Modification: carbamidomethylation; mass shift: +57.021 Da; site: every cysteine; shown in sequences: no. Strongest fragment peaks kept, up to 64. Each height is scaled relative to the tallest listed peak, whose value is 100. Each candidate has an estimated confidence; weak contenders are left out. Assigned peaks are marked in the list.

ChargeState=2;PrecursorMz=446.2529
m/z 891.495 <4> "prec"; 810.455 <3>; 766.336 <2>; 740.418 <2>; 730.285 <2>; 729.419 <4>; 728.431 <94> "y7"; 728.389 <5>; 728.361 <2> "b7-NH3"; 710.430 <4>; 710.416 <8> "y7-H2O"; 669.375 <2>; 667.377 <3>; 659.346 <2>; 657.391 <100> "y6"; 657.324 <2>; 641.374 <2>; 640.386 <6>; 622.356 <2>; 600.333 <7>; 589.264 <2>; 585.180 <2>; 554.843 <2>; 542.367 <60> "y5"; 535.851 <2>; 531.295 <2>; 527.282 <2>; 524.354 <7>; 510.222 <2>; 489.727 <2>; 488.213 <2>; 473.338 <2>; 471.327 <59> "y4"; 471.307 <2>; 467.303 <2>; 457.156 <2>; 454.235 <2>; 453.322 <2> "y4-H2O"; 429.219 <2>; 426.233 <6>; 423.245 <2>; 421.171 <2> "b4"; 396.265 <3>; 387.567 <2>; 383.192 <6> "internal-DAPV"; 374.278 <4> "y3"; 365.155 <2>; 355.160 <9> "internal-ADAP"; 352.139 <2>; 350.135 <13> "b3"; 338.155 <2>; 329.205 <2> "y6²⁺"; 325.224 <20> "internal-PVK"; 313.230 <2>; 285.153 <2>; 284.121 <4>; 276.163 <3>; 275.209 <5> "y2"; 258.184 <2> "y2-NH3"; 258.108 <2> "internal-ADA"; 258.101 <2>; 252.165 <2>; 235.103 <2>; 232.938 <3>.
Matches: {"YADAPVKK": 0.99}
Modified residues: none | Error: +5.7 ppm | Intensity explained: 77% | Cleavages seen: 6 of 7 | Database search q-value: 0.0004 | Neutral mass: 890.491 Da | Cleavage: one end was not made by the enzyme

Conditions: The specimen is from Chryseobacterium nematophagum. Recorded for this sample: material: culture supernatant (secreted proteins); genotype: wild type; time: overnight culture; extract: TCA precipitation. Protease used: trypsin. Measurements were performed with timsTOF HT as the instrument.